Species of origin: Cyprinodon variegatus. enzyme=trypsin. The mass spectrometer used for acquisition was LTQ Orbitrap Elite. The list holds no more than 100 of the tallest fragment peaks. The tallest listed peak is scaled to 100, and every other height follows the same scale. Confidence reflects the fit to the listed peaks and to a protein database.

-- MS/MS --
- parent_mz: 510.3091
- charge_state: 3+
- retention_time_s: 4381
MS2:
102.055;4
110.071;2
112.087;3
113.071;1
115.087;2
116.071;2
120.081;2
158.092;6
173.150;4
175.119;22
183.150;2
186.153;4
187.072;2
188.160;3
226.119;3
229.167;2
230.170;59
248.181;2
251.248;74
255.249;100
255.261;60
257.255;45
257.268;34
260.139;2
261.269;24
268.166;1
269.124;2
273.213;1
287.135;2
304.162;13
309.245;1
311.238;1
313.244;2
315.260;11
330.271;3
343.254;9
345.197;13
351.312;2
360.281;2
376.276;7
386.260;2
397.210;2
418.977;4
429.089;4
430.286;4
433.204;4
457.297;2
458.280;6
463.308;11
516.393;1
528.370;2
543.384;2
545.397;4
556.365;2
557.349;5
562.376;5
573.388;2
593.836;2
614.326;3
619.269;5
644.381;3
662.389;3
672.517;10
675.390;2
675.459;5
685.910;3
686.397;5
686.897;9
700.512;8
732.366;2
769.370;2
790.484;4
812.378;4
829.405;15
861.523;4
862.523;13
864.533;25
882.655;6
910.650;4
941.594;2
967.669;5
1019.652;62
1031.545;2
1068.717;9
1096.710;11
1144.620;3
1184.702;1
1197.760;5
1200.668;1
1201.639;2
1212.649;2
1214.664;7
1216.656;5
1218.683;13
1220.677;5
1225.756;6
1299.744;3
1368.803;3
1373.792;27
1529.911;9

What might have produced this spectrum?
(tmt)-LK(tmt)PLGEEER (very strong, 99%)

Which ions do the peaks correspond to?
- immonium E, 102.055
- immonium R-NH3, 112.087
- y1-NH3, 158.092
- y1, 175.119
- intact tag, 230.170
- y2-NH3, 287.135
- y2, 304.162
- a1, 315.260
- b1, 343.254
- y3, 433.204
- y8 2+, 593.836
- y5, 619.269
- a2, 672.517
- b2, 700.512
- y7-NH3, 812.378
- y7, 829.405
- a4, 882.655
- b4, 910.650
- b5, 967.669
- a6, 1068.717
- b6, 1096.710
- a7, 1197.760
- b7, 1225.756

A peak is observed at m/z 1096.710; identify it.
The ion at m/z 1096.710 is b6, corresponding to the first 6 residues (LKPLGE), charge 1+.

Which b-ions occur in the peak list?
b1, b2, b4, b5, b6 and b7.

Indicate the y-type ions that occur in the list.
y1, y2, y3, y5, y7 and y8.